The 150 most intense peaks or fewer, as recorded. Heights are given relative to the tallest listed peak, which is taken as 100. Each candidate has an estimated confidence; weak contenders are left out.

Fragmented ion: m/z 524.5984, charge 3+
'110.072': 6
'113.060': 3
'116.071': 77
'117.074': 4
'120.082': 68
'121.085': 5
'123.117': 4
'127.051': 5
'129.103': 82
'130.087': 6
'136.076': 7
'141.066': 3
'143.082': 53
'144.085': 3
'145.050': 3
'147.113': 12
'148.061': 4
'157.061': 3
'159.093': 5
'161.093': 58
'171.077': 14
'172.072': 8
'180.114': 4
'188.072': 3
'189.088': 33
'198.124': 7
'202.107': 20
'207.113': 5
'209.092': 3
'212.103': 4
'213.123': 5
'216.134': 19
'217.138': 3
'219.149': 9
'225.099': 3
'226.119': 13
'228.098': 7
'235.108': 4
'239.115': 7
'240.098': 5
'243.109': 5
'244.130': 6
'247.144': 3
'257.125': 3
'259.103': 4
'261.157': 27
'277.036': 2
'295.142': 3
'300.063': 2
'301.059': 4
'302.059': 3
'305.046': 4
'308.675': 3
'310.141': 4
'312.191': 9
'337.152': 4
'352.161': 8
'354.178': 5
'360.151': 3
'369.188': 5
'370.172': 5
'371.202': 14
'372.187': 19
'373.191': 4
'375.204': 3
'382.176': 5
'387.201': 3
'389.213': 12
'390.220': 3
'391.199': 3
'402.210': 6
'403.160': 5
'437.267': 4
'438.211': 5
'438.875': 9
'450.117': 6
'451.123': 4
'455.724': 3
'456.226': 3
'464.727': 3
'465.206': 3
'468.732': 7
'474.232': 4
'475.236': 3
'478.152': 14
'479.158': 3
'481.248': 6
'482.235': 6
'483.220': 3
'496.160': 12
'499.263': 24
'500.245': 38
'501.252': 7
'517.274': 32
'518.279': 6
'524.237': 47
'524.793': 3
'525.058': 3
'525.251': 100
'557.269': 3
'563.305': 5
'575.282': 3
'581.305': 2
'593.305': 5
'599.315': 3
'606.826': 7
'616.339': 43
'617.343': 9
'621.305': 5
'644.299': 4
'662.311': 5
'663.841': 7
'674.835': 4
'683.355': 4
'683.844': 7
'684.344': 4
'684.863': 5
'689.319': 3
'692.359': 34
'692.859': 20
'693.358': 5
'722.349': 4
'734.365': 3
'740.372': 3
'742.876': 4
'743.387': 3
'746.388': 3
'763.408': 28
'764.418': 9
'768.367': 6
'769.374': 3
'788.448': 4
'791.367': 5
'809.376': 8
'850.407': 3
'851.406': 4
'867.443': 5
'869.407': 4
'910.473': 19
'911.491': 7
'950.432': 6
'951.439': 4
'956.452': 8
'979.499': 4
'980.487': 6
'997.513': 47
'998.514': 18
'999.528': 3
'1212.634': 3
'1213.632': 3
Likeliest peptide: STGNSKSFFVQQNK
Confidence in the match: 99%
PTMs: none
Molecular formula: C68H106N20O23
Precursor mass error: -0.4 ppm
Intensity explained: 58%
Cleavages seen: 13 of 13
Taxon: Arabidopsis thaliana
Precursor neutral mass: 1570.773 Da
What each peak is:
y1	147.113
y2	261.157
y3	389.213
y4	517.274
y5	616.339
y5²⁺	308.675
y6	763.408
y7	910.473
y8	997.513
y8²⁺	499.263
y9²⁺	563.305
y10	1212.634
y10²⁺	606.826
y11²⁺	663.841
y12²⁺	692.359
y13²⁺	742.876
b2	189.088
b4	360.151
b6	575.282
b7	662.311
b8	809.376
b9	956.452
y1-H2O	129.103
y1-NH3	130.087
y2-NH3	244.130
y3-H2O	371.202
y3-NH3	372.187
y4-NH3	500.245
y5-NH3	599.315
y6-NH3	746.388
y8-H2O	979.499
y8-NH3	980.487
y12-H2O²⁺	683.355
y12-NH3²⁺	683.844
y13-NH3²⁺	734.365
b2-H2O	171.077
b3-H2O	228.098
b6-H2O	557.269
b7-H2O	644.299
b8-H2O	791.367
a2	161.093
internal-GN	172.072
internal-SK-H2O	198.124
internal-SF-CO	207.113
internal-SK	216.134
internal-FV-CO	219.149
internal-SF	235.108
internal-QN	243.109
internal-FV	247.144
internal-QQ	257.125
internal-GNS	259.103
internal-FF	295.142
internal-FVQ	375.204
internal-SFF	382.176
internal-GNSK	387.201
internal-SFFV	481.248
immonium F	120.082
immonium F M+1	121.085
internal-SK M+1	217.138
y3-NH3 M+1	373.191
y4-NH3 M+1	501.252
y4 M+1	518.279
y5 M+1	617.343
y12-NH3²⁺ M+1	684.344
y12²⁺ M+1	692.859
y12²⁺ M+2	693.358
y6 M+1	764.418
y8 M+1	998.514
y10 M+1	1213.632

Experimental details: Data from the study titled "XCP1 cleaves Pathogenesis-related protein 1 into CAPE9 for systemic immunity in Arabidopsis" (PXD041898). The sample analysed here came from Arabidopsis thaliana. The sample: material: Leaf; genotype: wild type; treatment: salicylic acid. Protein cleavage by trypsin. Measurements were performed with Q Exactive HF as the instrument.